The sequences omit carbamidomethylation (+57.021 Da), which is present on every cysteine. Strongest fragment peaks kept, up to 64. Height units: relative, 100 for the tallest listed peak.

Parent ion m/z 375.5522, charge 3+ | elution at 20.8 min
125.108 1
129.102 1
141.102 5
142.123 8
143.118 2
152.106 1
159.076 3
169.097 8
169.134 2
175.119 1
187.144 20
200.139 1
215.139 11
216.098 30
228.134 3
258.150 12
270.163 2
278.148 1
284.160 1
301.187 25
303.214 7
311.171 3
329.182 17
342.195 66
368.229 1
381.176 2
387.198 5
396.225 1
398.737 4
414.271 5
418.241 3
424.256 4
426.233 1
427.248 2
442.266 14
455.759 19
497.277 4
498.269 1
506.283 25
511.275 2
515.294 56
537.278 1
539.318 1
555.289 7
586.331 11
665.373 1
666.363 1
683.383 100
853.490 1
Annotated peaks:
m/z 303.21: y2
m/z 418.24: y3
m/z 515.29: y4
m/z 258.15: y4(2+)
m/z 586.33: y5
m/z 683.38: y6
m/z 342.20: y6(2+)
m/z 398.74: y7(2+)
m/z 853.49: y8
m/z 427.25: y8(2+)
m/z 455.76: y9(2+)
m/z 506.28: y10(2+)
m/z 215.14: b2
m/z 329.18: b4
m/z 442.27: b5
m/z 539.32: b6
m/z 129.10: y1-H2O
m/z 498.27: y4-NH3
m/z 665.37: y6-H2O
m/z 666.36: y6-NH3
m/z 311.17: b4-H2O
m/z 424.26: b5-H2O
m/z 187.14: a2
m/z 301.19: a4
m/z 414.27: a5
m/z 141.10: int(PA-CO)
m/z 159.08: int(TG)
m/z 169.10: int(PA)
m/z 216.10: int(TGG)
m/z 228.13: int(GGL)
m/z 381.18: int(PAPD)
m/z 537.28: int(PAPDR)
Top candidate: ITGGLPAPDRK, confident
Modified residues: none
Molecular formula: C49H85N15O15
Calculated mass: 1123.6350 Da
Error: -0.2 ppm
Intensity explained: 92%
Bond coverage: 9 of 10
Order not fixed by the main ion series: R10-K11

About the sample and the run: Sample conditions: run type: standard. Frag. method: HCD. Sample: chemically synthesised peptides.